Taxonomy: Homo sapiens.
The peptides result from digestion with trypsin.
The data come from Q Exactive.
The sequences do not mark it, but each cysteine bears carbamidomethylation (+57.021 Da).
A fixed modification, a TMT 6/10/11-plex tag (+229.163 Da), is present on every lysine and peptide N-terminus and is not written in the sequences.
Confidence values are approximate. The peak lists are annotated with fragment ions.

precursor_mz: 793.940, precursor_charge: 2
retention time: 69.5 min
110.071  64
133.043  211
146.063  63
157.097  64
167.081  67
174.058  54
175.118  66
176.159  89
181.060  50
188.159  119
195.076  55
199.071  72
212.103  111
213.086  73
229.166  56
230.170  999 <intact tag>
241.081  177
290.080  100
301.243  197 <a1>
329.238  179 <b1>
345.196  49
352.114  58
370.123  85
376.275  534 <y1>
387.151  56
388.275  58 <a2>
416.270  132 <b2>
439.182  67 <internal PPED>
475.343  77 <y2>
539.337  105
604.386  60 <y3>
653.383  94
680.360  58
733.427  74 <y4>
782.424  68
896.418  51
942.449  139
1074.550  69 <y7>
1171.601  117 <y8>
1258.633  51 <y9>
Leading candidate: VSPPEDEEVK
Posterior probability: 99%
Modifications: only the fixed ones
Calculated mass: 1585.8605 Da
Backbone bonds with an ion: 7 of 9
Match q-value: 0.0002
Protein match: SURP and G-patch domain-containing protein 1 (SUGP1, Q8IWZ8)
Location: 255-264
Taxon: Homo sapiens
Measured neutral mass: 1585.865 Da
Order taken from the database: P4-D6